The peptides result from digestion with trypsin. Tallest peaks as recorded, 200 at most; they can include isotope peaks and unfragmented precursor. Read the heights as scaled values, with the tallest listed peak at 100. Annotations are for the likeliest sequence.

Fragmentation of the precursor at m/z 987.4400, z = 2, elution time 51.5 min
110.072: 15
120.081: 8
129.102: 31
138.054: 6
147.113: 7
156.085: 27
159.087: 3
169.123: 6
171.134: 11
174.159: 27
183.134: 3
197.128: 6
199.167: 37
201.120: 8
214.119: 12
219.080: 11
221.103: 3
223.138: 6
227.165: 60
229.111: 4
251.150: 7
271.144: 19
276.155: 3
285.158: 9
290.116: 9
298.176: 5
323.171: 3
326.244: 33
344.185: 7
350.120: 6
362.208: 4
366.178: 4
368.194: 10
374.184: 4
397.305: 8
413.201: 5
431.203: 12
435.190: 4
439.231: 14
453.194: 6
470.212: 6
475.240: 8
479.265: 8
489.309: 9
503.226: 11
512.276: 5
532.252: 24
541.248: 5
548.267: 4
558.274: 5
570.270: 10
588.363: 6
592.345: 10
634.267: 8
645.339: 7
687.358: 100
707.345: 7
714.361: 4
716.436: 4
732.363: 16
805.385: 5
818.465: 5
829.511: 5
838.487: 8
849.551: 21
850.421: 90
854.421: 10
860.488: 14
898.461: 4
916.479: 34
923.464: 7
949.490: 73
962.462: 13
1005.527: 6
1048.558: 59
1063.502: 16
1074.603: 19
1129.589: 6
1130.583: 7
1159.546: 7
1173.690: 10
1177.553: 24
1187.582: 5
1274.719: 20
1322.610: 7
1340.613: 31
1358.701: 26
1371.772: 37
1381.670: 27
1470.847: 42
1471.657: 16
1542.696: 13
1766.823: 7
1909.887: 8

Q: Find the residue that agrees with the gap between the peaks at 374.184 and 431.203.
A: The residue matching the gap of 57.019 is glycine (G), residue mass 57.021.

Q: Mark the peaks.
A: 110.072 immonium H, 120.081 immonium F, 214.119 b3, 285.158 b4, 368.194 b5-64, 374.184 y3, 431.203 y4, 439.231 b6-64, 503.226 b6, 532.252 y5, 570.270 b7-64, 634.267 b7, 645.339 y6, 714.361 y7-18, 732.363 y7, 962.462 y9, 1063.502 y10, 1159.546 y11-18, 1177.553 y11, 1322.610 y12-18, 1340.613 y12, 1471.657 y13, 1542.696 y14

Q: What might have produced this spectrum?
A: GGVAM(ox)AMYNTTESITGFAH - high, 99%

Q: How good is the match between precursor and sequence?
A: Expected m/z 987.4402; deviation -0.2 ppm.

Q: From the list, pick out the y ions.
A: y3, y4, y5, y6, y7, y9, y10, y11, y12, y13 and y14.

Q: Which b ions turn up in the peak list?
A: b3, b4, b6 and b7.